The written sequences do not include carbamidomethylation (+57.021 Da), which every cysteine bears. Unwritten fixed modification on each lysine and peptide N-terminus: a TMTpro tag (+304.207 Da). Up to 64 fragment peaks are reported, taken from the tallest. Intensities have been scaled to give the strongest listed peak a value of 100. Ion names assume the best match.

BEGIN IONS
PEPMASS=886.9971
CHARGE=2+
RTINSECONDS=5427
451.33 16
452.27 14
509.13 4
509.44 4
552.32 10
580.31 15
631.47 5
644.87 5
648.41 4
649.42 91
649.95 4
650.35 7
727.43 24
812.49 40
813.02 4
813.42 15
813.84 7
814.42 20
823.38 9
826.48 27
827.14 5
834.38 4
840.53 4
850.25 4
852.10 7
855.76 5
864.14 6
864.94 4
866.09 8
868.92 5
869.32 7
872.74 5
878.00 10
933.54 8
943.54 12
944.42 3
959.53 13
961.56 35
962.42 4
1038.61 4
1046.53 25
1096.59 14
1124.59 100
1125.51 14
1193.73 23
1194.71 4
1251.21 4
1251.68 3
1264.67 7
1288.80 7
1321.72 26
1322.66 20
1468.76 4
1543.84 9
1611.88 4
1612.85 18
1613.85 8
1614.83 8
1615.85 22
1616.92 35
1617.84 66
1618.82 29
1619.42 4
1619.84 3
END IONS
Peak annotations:
m/z 451.33: y1
m/z 452.27: b1
m/z 509.44: b2
m/z 552.32: y2 or a3
m/z 580.31: b3
m/z 631.47: y3-H2O
m/z 649.42: y3
m/z 727.43: b4
m/z 812.49: y4
m/z 814.42: b5
m/z 878.00: p-H2O^2
m/z 933.54: a6
m/z 943.54: b6-H2O
m/z 944.42: b6-H2O iso1
m/z 959.53: y5
m/z 961.56: b6
m/z 962.42: b6 iso1
m/z 1046.53: y6
m/z 1096.59: a7
m/z 1124.59: b7
m/z 1125.51: b7 iso1
m/z 1193.73: y7
m/z 1194.71: y7 iso1
m/z 1264.67: y8
m/z 1321.72: y9
Matches:
1) FGAFSFYPTK (0.99)
Modifications: only the fixed ones
Calculated monoisotopic mass: 1771.9794 Da
Intensity explained: 57%
Cleavages seen: 8 of 9
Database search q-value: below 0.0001
Protein's organism: Streptomyces formicae
Observed mass: 1771.980 Da
Order not shown by the fragments: P8-T9

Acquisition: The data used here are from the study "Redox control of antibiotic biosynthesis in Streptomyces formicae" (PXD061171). This one is from Streptomyces formicae. Sample details: material: whole-cell biomass; medium: SFM agar; time: 5 days growth. The protease here was trypsin. Acquisition details: instrument Orbitrap Eclipse, fragmentation CID. MS2 resolution: low (0.5 m/z tolerance).